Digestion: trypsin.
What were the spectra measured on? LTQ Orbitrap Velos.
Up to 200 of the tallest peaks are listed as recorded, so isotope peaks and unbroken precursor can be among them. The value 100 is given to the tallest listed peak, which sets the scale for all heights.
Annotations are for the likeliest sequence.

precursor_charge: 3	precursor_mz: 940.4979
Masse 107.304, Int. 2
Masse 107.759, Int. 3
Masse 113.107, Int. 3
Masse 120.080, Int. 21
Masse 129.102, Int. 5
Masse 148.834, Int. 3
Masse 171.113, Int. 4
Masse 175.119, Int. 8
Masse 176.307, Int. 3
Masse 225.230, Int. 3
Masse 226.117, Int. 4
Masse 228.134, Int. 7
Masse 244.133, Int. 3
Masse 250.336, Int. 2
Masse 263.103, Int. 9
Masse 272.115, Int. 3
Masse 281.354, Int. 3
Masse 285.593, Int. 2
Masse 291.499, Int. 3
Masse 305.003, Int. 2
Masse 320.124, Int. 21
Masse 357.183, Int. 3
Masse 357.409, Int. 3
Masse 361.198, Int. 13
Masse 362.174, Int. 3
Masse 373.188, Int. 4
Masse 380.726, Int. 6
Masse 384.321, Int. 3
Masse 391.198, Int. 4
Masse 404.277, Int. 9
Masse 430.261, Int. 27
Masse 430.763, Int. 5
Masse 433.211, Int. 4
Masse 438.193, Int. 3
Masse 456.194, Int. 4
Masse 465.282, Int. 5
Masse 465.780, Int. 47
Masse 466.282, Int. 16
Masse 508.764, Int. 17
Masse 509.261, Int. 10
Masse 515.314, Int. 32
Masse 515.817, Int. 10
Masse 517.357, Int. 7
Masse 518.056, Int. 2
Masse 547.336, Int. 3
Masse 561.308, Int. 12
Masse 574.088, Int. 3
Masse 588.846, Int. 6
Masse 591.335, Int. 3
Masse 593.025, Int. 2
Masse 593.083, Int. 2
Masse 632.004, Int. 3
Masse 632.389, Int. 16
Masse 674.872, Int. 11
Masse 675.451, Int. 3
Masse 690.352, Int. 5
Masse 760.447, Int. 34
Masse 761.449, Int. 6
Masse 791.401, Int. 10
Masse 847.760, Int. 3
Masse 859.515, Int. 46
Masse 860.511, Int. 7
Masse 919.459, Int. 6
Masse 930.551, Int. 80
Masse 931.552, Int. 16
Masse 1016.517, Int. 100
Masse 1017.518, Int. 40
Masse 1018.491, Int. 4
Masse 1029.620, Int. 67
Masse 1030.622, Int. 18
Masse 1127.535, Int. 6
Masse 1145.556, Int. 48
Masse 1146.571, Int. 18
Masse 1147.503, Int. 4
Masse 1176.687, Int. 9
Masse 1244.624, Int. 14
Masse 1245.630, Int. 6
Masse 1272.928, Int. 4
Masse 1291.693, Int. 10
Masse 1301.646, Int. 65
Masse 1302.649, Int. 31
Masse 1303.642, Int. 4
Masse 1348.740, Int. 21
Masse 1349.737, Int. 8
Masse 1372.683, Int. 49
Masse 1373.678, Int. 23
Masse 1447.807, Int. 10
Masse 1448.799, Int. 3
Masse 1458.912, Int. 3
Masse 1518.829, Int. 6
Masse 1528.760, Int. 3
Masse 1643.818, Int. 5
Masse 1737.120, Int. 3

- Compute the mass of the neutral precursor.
  Subtract 1.00728 from the m/z and multiply the result by 3: 2818.472 Da.

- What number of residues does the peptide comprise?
  It has 24 residues.

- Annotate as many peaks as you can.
  y8 at 1016.517, b7 at 930.551, b8 at 1029.620, y11 at 1301.646, y12 at 1372.683, y9 at 1145.556, b6 at 859.515, y8 isotope at 1017.518, b5 at 760.447, y11 isotope at 1302.649, y12 isotope at 1373.678, b11 at 1348.740, int FDG at 320.124, b8 isotope at 1030.622, y8++ at 508.764, b3 at 632.389, b7 isotope at 931.552, y10 at 1244.624, y2 at 361.198, y4 at 561.308, b10 at 1291.693, y6 at 791.401, y8++ isotope at 509.261, b12 at 1447.807, b1 at 404.277, b9 at 1176.687, int FD at 263.103, y1 at 175.119, b11 isotope at 1349.737, b6 isotope at 860.511, b2 at 517.357, int GAV at 228.134, y9-H2O at 1127.535, b13 at 1518.829, y10 isotope at 1245.630, b5 isotope at 761.449, y7 at 919.459, y5 at 690.352, y15 at 1643.818, int PQ at 226.117, int AV at 171.113, y11 2nd isotope at 1303.642, y14 at 1528.760, b12 isotope at 1448.799, reporter ion at 113.107

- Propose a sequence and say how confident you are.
  - (+304.21)-VLDGAVAVFDGVAGVEPQTETVWR: 99%

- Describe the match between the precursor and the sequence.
  Expected m/z 940.5009; deviation -3.2 ppm.

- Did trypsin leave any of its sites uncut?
  No missed cleavages.

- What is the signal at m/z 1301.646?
  Identity of m/z 1301.646: y11 - the last 11 residues (GVEPQTETVWR), charge 1+.

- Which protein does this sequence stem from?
  Elongation factor G, mitochondrial (PHATRDRAFT_11189, B7FVU7), residues 118 to 141.